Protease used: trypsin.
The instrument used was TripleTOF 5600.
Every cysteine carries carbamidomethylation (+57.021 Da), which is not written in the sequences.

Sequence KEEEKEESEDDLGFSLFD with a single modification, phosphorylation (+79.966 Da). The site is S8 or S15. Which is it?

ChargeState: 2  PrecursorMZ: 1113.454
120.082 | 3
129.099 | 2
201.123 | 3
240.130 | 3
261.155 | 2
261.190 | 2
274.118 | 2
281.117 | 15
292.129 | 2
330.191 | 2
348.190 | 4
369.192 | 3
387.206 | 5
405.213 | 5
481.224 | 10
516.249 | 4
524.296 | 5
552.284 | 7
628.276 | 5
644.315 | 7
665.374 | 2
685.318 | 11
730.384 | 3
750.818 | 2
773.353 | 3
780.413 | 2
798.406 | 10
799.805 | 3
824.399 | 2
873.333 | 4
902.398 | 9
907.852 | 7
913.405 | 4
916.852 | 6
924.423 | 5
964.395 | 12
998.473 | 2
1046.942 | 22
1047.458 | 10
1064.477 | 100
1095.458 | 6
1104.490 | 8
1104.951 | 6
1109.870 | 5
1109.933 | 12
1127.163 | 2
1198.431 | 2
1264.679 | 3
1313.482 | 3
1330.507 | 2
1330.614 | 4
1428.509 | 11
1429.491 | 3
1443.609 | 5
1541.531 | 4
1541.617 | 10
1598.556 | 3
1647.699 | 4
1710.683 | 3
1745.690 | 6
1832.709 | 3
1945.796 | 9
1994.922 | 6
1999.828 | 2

Site = S8; peptide = KEEEKEES[+79.9663]EDDLGFSLFD. Placement on S8 fits y4 at 481.224, y6 at 685.318 and b11 at 1428.509; placement on S15 does not.

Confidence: 99%
Labelled peaks:
- 281.12: y2
- 481.22: y4
- 685.32: y6
- 798.41: y7
- 1710.68: y14
- 644.32: b5
- 773.35: b6
- 902.40: b7
- 1198.43: b9
- 1313.48: b10
- 1428.51: b11
- 1541.62: b12
- 799.81: b13²⁺
- 1745.69: b14
- 873.33: b14²⁺
- 1832.71: b15
- 916.85: b15²⁺
- 1945.80: b16
- 1046.94: b17²⁺
- 1999.83: y17-H3PO4
- 240.13: b2-H2O
- 1330.51: b11-H3PO4
- 1443.61: b12-H3PO4
- 750.82: b13-H3PO4²⁺
- 1647.70: b14-H3PO4
- 907.85: b15-H2O²⁺
- 924.42: b16-H3PO4²⁺
- 964.40: b16-H2O²⁺
- 1994.92: b17-H3PO4
- 1064.48: prec-H3PO4²⁺
- 1104.95: prec-NH3²⁺
- 201.12: int SL
- 274.12: int GFS-H2O
- 292.13: int GFS
- 348.19: int FSL
- 405.21: int LGFS
- 120.08: imm F